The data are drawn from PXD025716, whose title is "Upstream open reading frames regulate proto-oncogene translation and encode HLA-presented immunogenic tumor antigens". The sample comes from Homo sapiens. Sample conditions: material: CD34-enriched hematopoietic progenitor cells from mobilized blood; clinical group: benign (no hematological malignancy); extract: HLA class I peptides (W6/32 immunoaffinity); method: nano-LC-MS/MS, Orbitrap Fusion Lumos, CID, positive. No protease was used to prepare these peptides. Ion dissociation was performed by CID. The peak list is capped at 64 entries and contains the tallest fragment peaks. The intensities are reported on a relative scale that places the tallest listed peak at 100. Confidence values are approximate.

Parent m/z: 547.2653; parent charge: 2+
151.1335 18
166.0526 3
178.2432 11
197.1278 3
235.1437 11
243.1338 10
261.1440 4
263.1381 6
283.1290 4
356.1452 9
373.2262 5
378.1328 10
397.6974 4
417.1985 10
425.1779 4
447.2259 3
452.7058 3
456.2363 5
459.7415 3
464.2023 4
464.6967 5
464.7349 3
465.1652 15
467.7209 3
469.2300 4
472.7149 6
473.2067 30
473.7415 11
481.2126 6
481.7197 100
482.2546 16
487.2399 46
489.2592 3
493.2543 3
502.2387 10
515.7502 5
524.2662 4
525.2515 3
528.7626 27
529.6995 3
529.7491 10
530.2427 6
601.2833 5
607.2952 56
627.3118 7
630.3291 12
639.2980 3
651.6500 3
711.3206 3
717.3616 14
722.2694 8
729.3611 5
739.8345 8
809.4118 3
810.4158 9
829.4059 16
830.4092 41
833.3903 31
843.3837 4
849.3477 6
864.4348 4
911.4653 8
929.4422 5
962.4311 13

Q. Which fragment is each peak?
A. 261.1440 -> y2, 487.2399 -> y4, 601.2833 -> y5, 843.3837 -> y7, 493.2543 -> b4, 607.2952 -> b5, 833.3903 -> b7, 417.1985 -> b7^2, 962.4311 -> b8, 481.7197 -> b8^2, 243.1338 -> y2-H2O, 469.2300 -> y4-H2O, 472.7149 -> b8-H2O^2, 473.2067 -> b8-NH3^2, 356.1452 -> int PEE

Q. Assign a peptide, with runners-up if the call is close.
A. IHNQNPEEL
ID confidence: firm